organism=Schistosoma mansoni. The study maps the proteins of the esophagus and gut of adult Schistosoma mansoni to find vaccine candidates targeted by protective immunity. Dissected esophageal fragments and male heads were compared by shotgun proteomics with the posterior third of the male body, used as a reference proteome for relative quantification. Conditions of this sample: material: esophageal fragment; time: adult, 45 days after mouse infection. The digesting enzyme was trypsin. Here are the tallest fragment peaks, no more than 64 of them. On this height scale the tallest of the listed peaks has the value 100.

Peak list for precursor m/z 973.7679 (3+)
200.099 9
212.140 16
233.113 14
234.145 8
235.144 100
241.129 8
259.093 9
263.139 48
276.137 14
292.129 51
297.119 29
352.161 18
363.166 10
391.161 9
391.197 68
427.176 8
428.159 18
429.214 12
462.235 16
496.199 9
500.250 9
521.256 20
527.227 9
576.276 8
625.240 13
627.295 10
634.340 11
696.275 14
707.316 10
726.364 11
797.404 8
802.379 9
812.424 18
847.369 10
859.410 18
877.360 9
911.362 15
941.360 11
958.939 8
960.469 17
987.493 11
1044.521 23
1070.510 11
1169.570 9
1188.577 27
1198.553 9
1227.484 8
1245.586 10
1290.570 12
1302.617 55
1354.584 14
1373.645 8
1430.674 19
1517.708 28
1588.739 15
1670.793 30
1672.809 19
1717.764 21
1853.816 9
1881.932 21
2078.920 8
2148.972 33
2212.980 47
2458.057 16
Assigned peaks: 233.113: y2 | 802.379: y7 | 859.410: y8 | 987.493: y9 | 1044.521: y10 | 1188.577: y12 | 1245.586: y13 | 1302.617: y14 | 1373.645: y15 | 1430.674: y16 | 1517.708: y17 | 1588.739: y18 | 2212.980: y24 | 2458.057: y27 | 263.139: b2 | 391.197: b3 | 462.235: b4 | 576.276: b6 | 707.316: b7 | 2148.972: y24-CH4SO | 235.144: a2 | 259.093: int EE | 292.129: int YQ | 363.166: int YQA | 496.199: int PGGM(ox)H | 625.240: int PGGM(ox)HE
Sequences that fit: {"VYQAGGMPGGM(ox)HEASGAGGGSGKGPTIEEVD": "very high"}
Mods: oxidation on M11; Monoisotopic mass: 2918.2811 Da; Precursor error: +0.3 ppm; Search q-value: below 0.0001; Measured neutral mass: 2918.282 Da